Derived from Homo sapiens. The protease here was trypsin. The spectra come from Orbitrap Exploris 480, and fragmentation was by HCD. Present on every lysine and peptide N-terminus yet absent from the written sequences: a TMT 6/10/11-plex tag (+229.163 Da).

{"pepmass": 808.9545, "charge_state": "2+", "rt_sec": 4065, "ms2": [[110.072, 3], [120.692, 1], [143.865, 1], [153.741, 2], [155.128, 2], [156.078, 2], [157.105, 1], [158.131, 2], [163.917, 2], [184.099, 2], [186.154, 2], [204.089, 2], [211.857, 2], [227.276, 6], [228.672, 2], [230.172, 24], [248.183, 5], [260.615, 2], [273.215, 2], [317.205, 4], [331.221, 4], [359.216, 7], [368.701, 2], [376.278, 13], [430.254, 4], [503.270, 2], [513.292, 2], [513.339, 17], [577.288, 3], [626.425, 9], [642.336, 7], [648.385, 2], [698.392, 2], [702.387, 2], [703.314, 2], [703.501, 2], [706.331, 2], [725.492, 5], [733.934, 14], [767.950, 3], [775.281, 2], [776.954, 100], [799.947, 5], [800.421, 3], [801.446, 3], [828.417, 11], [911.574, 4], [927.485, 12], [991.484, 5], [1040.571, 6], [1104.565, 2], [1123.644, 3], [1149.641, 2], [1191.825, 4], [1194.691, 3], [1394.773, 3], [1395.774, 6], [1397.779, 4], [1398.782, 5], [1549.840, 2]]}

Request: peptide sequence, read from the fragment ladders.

The uncharged mass of the precursor at m/z 808.9545 (2+) is 1615.894 Da.

y-ion series, C-terminus onward, starting at 19.018 (water plus a proton):
y1 376.278: +357.260 = K(+229.16)
y2 513.339: +137.061 = H
y3 626.425: +113.086 = L/I
y4 725.492: +99.067 = V
y5 911.574: +186.082 = W
Last y -> MH+ (whole peptide): 705.33 = a gap that this step does not resolve

b series (read from the N-terminus; start 1.007, a proton):
b1 359.216: +358.209 = E with the terminal +229.16
b2 430.254: +71.038 = A
b3 577.288: +147.034 = M(+15.99)
b4 706.331: +129.043 = E
b6 991.484: +285.153 = possibly E + R, or V + W (order not shown)
b7 1104.565: +113.081 = L/I
Interval from the last b ion to the full peptide (MH+ less H2O): 494.33 = possibly H + K(+229.16) (order not shown)

Match: EAM(ox)EWVIHK, calculated mass 1615.880 Da. Note that the steps do not separate L from I.

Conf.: almost certain
Peaks accounted for:
Imm-H 110.072
tag ion 230.172
a1 331.221
b1 359.216
y1 376.278
b2 430.254
b3-CH4SO 513.292
y2 513.339
b3 577.288
y3 626.425
b4-CH4SO 642.336
b4 706.331
y4 725.492
parent-CH4SO²⁺ 776.954
parent-H2O²⁺ 799.947
b5-CH4SO 828.417
y5 911.574
b6-CH4SO 927.485
b6 991.484
b7-CH4SO 1040.571
b7 1104.565
y8-CH4SO 1194.691